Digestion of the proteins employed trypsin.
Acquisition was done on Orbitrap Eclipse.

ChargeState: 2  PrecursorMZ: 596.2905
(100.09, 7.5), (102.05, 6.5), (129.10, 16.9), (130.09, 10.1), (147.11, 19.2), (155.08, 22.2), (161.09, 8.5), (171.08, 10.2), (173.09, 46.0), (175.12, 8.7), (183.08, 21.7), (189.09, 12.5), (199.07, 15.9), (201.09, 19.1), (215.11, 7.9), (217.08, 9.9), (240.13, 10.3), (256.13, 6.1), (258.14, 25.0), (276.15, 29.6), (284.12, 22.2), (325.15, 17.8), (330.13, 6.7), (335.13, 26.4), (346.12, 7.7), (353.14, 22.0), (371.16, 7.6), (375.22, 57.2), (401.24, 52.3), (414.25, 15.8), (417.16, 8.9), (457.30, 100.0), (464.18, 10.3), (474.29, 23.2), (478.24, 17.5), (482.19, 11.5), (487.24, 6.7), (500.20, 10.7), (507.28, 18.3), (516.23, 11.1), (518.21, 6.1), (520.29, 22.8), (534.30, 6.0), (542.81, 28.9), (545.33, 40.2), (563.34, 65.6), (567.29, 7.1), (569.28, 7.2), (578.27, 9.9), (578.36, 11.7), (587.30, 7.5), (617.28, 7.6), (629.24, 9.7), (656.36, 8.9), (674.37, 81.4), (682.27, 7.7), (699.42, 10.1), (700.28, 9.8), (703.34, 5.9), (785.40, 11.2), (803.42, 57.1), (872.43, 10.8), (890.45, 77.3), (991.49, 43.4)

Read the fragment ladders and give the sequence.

The precursor ion (m/z 596.2905, charge 2+) has a neutral mass of 1190.566 Da.

The y ladder begins at 19.018 (water plus a proton) and is read from the C-terminus:
y1 147.11: +128.09 = K
y2 276.15: +129.04 = E
y3 375.22: +99.07 = V
y4 474.29: +99.07 = V
y5 545.33: +71.04 = A
y6 674.37: +129.04 = E
y7 803.42: +129.05 = E
y8 890.45: +87.03 = S
y9 991.49: +101.04 = T
Last y ion to MH+: 200.08 = a gap (could be A + E, in either order)

Starting from a proton (1.007), the b series reads from the N-terminus:
b2 201.09: +200.08 = a gap (could be A + E, in either order)
b? 518.21: +317.12 = a gap (could be M + W, in either order)

That gives [200.08 Da]TSEEAVVEK; these steps do not settle the rest.

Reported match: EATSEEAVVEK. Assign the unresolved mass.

200.08 Da is EA, whose residues add up to 200.080.
Total: 1190.567 Da calculated, 1190.566 Da from the precursor.

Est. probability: 0.99
What each peak is: y6 at 674.37; y8 at 890.45; y3 at 375.22; y7 at 803.42; a2 at 173.09; y9 at 991.49; y5 at 545.33; y2 at 276.15; y2-H2O at 258.14; y4 at 474.29; b3-H2O at 284.12; b2-H2O at 183.08; y1 at 147.11; b2 at 201.09; y1-H2O at 129.10; int. SE-H2O at 199.07; int. TS at 189.09; y7-H2O at 785.40; y8-H2O at 872.43; b5-H2O at 500.20; int. TS-H2O at 171.08; y1-NH3 at 130.09; int. SE at 217.08; b7-H2O at 700.28; b6-H2O at 629.24; int. SEEA at 417.16; y6-H2O at 656.36; int. TS-CO at 161.09; int. SEE at 346.12; b4-H2O at 371.16; y9-H2O++ at 487.24; int. EEA at 330.13; a1 at 102.05; b5 at 518.21